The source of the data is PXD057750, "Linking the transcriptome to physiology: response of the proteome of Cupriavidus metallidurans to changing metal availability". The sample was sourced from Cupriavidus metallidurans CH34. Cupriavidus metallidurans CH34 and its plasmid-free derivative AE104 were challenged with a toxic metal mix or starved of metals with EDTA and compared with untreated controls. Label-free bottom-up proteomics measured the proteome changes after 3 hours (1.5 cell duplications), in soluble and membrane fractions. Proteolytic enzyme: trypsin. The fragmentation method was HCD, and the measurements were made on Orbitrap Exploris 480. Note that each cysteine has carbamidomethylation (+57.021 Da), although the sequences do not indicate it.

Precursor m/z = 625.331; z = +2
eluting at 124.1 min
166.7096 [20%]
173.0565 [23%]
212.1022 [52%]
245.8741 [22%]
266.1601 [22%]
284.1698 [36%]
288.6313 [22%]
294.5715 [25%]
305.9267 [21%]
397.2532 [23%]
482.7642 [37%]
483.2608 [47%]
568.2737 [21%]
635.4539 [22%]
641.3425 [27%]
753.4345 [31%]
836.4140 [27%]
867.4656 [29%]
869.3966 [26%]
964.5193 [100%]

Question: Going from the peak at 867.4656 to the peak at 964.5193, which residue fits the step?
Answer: The spacing of 97.0537 matches proline (P), whose residue mass is 97.0528.

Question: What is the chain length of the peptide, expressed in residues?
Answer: It contains 11 residues.

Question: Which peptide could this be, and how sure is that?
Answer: DGLPNLQDLHK
Confidence: confident

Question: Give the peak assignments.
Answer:
173.0565  b2
212.1022  int PN
266.1601  y2-H2O
284.1698  y2
397.2532  y3
482.7642  y8++
568.2737  int PNLQD
753.4345  y6
867.4656  y7
964.5193  y8

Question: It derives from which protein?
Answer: Bacterioferritin (bfr, Q1LRU2), residues 66 to 76.

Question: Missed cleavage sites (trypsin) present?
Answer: No, none.